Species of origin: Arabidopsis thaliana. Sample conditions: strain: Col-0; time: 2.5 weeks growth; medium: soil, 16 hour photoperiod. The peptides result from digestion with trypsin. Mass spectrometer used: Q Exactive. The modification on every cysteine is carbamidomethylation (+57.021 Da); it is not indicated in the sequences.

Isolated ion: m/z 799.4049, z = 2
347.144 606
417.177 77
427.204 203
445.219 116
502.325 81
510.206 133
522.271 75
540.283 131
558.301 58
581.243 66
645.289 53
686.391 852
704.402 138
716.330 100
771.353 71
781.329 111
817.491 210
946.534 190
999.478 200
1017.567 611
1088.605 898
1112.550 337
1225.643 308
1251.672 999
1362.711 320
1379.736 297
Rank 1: M[+15.9949]AQYAAELW[+15.9949]ELLK 90%
Modified residues: oxidation on M1 and oxidation on W9
Molecular formula: C73H112N16O22S
Monoisotopic mass: 1596.7858 Da
Share of listed intensity explained: 77%
Measured neutral mass: 1596.795 Da
Fragment ions: 347.144 [b3], 502.325 [y4], 510.206 [b4], 558.301 [int(LW[+15.9949]EL)], 581.243 [b5], 686.391 [y5-H2O], 704.402 [y5], 781.329 [b7], 817.491 [y6], 946.534 [y7], 1017.567 [y8], 1088.605 [y9], 1251.672 [y10], 1362.711 [y11-NH3], 1379.736 [y11]